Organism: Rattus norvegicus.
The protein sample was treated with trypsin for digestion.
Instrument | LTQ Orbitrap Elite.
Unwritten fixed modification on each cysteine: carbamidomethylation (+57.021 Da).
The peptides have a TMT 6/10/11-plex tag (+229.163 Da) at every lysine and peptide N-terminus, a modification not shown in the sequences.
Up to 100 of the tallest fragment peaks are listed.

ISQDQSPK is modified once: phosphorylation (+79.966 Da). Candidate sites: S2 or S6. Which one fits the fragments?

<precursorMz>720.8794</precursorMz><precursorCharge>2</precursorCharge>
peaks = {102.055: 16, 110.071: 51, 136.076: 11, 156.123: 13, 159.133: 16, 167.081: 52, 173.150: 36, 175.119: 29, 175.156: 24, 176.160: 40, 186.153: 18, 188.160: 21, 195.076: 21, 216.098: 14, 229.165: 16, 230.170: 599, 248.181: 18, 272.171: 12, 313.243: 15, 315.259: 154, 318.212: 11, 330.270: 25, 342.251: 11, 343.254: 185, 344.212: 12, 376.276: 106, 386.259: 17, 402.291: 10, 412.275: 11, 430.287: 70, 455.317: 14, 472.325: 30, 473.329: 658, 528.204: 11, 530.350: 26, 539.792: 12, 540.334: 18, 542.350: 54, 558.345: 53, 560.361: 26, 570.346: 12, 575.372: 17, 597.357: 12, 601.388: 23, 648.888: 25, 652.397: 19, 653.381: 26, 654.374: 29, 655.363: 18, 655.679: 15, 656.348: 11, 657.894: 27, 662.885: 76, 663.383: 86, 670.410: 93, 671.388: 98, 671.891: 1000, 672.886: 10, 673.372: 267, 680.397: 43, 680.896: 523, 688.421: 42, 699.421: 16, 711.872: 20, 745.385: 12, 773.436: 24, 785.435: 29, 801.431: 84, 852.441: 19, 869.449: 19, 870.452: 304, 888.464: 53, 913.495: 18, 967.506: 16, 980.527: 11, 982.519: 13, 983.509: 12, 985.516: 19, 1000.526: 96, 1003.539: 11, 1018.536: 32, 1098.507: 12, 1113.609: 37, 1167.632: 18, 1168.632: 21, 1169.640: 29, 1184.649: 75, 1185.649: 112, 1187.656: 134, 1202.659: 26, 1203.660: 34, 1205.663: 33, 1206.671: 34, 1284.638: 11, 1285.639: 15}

Site: S6. Peptide: ISQDQS[Phospho]PK. For b2 at 430.287, b4 at 673.372 and b5 at 801.431, S6 gives a match and placement on S2 gives none.

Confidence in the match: 0.99
Assigned peaks: {"216.098": "int. SQ", "230.170": "whole tag", "315.259": "a1", "343.254": "b1", "376.276": "y1", "402.291": "a2", "412.275": "b2-H2O", "430.287": "b2", "455.317": "y2-H2O", "473.329": "y2", "530.350": "a3", "540.334": "b3-H2O", "542.350": "y3-H3PO4", "558.345": "b3", "655.363": "b4-H2O", "656.348": "b4-NH3", "670.410": "y4-H3PO4", "671.891": "precursor-H3PO4(2+)", "673.372": "b4", "711.872": "precursor-H2O(2+)", "773.436": "a5", "785.435": "y5-H3PO4", "801.431": "b5", "870.452": "b6-H3PO4", "913.495": "y6-H3PO4", "967.506": "b7-H3PO4", "1000.526": "y7-H3PO4", "1098.507": "y7"}